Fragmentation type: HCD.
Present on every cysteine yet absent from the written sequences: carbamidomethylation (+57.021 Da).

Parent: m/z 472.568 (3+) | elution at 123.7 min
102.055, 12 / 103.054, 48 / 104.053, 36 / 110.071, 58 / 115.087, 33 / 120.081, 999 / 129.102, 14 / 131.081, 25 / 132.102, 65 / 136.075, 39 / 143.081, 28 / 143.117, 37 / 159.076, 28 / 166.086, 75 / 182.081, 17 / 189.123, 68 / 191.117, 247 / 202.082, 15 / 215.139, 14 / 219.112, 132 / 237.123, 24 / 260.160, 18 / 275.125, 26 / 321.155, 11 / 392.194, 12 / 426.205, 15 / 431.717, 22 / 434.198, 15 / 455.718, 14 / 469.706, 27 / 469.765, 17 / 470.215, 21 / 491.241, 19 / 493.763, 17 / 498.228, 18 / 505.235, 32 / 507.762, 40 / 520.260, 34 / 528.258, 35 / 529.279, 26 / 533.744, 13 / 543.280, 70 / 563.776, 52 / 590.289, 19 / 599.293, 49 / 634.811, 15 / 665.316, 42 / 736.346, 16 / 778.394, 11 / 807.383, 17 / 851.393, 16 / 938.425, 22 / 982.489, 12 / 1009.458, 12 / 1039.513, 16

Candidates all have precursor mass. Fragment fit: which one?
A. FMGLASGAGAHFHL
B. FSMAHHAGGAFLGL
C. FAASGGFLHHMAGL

C, which is FAASGGFLHHMAGL. How many b and y ions match? 3 for A, 3 for B and 14 for C.

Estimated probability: 99%
Explained peaks:
m/z 104.053: imm. M
m/z 110.071: imm. H
m/z 115.087: AA-CO internal
m/z 120.081: imm. F
m/z 131.081: AS-CO internal
m/z 132.102: y1
m/z 143.081: AA internal
m/z 159.076: AS internal
m/z 189.123: y2
m/z 191.117: a2
m/z 202.082: SGG internal
m/z 219.112: b2
m/z 260.160: y3
m/z 275.125: HH internal
m/z 434.198: b5
m/z 520.260: y10^2+
m/z 528.258: y5
m/z 563.776: y11^2+
m/z 590.289: y12-H2O^2+
m/z 599.293: y12^2+
m/z 634.811: y13^2+
m/z 665.316: y6
m/z 778.394: y7
m/z 982.489: y9
m/z 1039.513: y10